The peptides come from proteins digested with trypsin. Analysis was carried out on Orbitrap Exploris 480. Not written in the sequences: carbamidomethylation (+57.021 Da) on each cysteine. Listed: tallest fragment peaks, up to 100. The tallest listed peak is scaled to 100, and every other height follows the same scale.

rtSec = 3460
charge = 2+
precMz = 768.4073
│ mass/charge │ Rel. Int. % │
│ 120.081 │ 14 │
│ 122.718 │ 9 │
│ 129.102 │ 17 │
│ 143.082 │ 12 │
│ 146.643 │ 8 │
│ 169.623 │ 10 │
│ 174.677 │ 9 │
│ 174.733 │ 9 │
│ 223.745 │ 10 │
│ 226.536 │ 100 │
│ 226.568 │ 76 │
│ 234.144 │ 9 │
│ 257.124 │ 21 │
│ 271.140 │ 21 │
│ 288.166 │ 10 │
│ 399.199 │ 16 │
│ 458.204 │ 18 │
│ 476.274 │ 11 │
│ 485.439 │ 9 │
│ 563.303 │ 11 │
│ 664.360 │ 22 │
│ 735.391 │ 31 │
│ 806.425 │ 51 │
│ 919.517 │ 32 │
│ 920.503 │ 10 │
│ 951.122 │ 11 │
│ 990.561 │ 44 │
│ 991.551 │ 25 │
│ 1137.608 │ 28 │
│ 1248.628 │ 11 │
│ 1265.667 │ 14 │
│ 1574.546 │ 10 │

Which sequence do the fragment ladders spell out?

The precursor sits at m/z 768.4073 with charge 2+, so the neutral mass is 1534.800 Da.

y ions: C-terminus first, starting mass water plus a proton (19.018):
y2 234.144: +215.126 = possibly K + S
y4 476.274: +242.130 = possibly E + L/I, or K + N
y5 563.303: +87.029 = S
y6 664.360: +101.057 = T
y7 735.391: +71.031 = A
y8 806.425: +71.034 = A
y9 919.517: +113.092 = L/I
y10 990.561: +71.044 = A
From the last y ion to the intact peptide (MH+): 545.25 = a gap that this step does not resolve

b series, N-terminal residue first, counted from a proton (1.007):
b2 143.082: +142.075 = maybe A + A
b3 271.140: +128.058 = Q
b4 399.199: +128.059 = Q

Between the cleavages of b 399.199 and y 990.561, by the precursor mass: 147.05 = F

Result: [gap 142.075]QQFALAATS[gap 242.130][gap 215.126], incomplete where a mass is shown. L stands for leucine or isoleucine, which have the same mass.

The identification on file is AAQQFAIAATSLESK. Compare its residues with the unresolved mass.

Gap 142.075 -> AA (142.074)
Gap 242.130 -> LE (242.127)
Gap 215.126 -> SK (215.127)
Whole peptide: calculated 1534.799 Da, measured 1534.800.

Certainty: 99%
Fragment annotation:
806.425 y8+
990.561 y10+
919.517 y9+
735.391 y7+
1137.608 y11+
664.360 y6+
257.124 internal QQ
271.140 b3+
129.102 y1-H2O+
399.199 b4+
1265.667 y12+
120.081 imm(F)
143.082 b2+
476.274 y4+
1248.628 y12-NH3+
563.303 y5+
234.144 y2+